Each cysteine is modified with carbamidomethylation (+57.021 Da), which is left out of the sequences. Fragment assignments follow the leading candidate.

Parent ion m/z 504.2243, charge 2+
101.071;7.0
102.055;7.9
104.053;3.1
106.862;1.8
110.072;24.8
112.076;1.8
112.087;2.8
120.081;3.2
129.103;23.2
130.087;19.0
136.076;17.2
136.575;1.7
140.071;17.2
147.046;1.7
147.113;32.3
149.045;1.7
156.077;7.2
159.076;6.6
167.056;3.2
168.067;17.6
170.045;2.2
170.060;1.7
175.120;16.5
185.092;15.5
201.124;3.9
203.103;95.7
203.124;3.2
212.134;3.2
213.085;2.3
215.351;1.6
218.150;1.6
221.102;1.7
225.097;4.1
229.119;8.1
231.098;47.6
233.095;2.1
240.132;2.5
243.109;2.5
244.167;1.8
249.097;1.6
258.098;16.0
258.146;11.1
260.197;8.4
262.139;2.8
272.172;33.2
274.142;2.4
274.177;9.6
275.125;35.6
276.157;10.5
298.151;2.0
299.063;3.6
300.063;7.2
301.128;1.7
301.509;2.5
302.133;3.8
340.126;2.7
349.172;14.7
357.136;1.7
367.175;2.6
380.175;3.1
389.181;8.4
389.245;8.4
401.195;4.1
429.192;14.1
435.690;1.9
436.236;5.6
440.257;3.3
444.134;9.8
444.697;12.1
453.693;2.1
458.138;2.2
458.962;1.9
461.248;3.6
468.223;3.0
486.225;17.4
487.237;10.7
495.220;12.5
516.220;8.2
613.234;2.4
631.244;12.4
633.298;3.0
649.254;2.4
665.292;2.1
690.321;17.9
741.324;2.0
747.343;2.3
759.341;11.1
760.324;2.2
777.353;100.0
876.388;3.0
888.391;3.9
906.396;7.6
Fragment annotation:
y1: 147.11
y2: 262.14
y3: 349.17
y5: 633.30
y6: 690.32
y7: 777.35
y7^2: 389.18
y8: 906.40
b2: 231.10
y1-H2O: 129.10
y1-NH3: 130.09
y4-H2O: 468.22
y7-H2O: 759.34
y7-NH3: 760.32
y7-H2O^2: 380.18
y8-H2O: 888.39
y8-H2O^2: 444.70
b2-H2O: 213.09
a2: 203.10
p-H2O^2: 495.22
HS internal: 225.10
HSD internal: 340.13
SGFH internal: 429.19
Imm-E: 102.06
Imm-H: 110.07
Imm-F: 120.08
Proposed peptide: TESGFHSDK
Match probability: 99%
Modified residues: none; Calculated monoisotopic mass: 1006.4356 Da; Precursor mass error: -1.5 ppm; Share of listed intensity explained: 53%; Bond coverage: 7 of 8; Protein: CDC42 effector protein 2 (CDC42EP2, A0A8V0X4L7); Taxon: Gallus gallus; Precursor neutral mass: 1006.434 Da

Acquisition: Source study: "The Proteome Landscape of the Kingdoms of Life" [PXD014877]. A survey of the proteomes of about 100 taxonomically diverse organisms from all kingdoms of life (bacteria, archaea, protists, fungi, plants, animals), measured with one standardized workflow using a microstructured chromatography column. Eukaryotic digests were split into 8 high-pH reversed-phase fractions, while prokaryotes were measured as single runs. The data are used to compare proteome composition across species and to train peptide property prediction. Proteolysis was carried out with trypsin. Precursors were fragmented using HCD; instrument: Q Exactive.